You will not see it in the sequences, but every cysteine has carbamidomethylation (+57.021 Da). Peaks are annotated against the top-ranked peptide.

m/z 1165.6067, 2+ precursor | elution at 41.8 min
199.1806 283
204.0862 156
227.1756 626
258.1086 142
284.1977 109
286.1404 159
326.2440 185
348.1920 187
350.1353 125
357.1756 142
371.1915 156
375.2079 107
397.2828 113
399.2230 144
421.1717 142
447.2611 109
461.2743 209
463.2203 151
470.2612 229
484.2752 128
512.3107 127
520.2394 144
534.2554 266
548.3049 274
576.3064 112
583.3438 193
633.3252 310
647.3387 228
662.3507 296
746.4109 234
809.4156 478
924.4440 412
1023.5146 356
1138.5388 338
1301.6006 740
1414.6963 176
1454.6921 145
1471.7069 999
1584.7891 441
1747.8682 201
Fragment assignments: 461.27 -> y4 | 548.30 -> y5 | 662.35 -> y6 | 809.42 -> y7 | 924.44 -> y8 | 1023.51 -> y9 | 1138.54 -> y10 | 1301.60 -> y11 | 1414.70 -> y12 | 1471.71 -> y13 | 1584.79 -> y14 | 1747.87 -> y15 | 227.18 -> b2 | 326.24 -> b3 | 397.28 -> b4 | 512.31 -> b5 | 583.34 -> b6 | 746.41 -> b7 | 1454.69 -> y13-NH3 | 199.18 -> a2 | 258.11 -> int(ADA) | 284.20 -> int(LVA) | 286.14 -> int(VAD) | 348.19 -> int(AYL) | 350.14 -> int(DAY) | 357.18 -> int(VADA) | 399.22 -> int(LVAD) | 421.17 -> int(ADAY) | 447.26 -> int(YLGI) | 463.22 -> int(DAYL)
Candidates: {"ILVADAYLGIYDVDFNSNTVK": "90%"}
Mods: none
Elemental formula: C107H164N24O34
Bond coverage: 16 of 20
Residues the ladder does not order: N18-K21

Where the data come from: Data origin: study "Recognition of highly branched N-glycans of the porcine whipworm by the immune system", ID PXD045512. This one is from Trichuris suis. Digestion protease: trypsin. MS instrument: Q Exactive.